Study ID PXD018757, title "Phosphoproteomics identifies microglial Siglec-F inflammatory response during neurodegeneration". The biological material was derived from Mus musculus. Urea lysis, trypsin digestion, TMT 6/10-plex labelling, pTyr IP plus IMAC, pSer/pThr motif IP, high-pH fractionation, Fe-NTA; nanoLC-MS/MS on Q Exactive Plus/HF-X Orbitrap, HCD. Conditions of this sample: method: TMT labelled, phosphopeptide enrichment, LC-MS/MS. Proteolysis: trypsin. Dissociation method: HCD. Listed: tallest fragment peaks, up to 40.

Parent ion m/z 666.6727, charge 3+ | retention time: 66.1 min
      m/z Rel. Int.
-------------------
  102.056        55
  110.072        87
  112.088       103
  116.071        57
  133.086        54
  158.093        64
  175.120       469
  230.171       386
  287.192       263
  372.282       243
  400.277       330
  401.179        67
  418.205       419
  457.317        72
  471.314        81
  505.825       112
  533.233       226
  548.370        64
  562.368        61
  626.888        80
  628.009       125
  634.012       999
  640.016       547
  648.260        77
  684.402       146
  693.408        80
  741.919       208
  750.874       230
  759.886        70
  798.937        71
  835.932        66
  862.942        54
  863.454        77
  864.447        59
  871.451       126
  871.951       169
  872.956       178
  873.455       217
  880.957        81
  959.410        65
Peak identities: 175.12 [y(1)], 418.21 [y(3)], 533.23 [y(4)], 648.26 [y(5)], 287.19 [b(1)], 400.28 [b(2)], 471.31 [b(5)++], 158.09 [y(1)-NH3], 401.18 [y(3)-NH3], 959.41 [y(8)-H3PO4], 750.87 [y(11)-H3PO4++], 505.83 [b(6)-H3PO4++], 562.37 [b(7)-H3PO4++], 626.89 [b(8)-H3PO4++], 684.40 [b(9)-H3PO4++], 741.92 [b(10)-H3PO4++], 798.94 [b(11)-H3PO4++], 863.45 [b(12)-H3PO4++], 372.28 [a(2)], 634.01 [precursor-H3PO4+++], 102.06 [Imm-E], 112.09 [Imm-R-NH3], 230.17 [cleaved tag]
Top candidate: [TMT6plex]-GLPSK[TMT6plex]S[Phospho]LEDDNER (95%)
Elemental formula: C75[13C]8H139N20[15N]2O32P
Monoisotopic mass: 1996.9872 Da
Matched intensity: 70%
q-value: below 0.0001
Protein: ERC protein 2 (Erc2, Q6PH08)
Position in protein: 316-328
Species: Mus musculus
Neutral mass: 1996.996 Da
Residues whose order the peaks leave open: P3-K5, S6-E8, N11-E12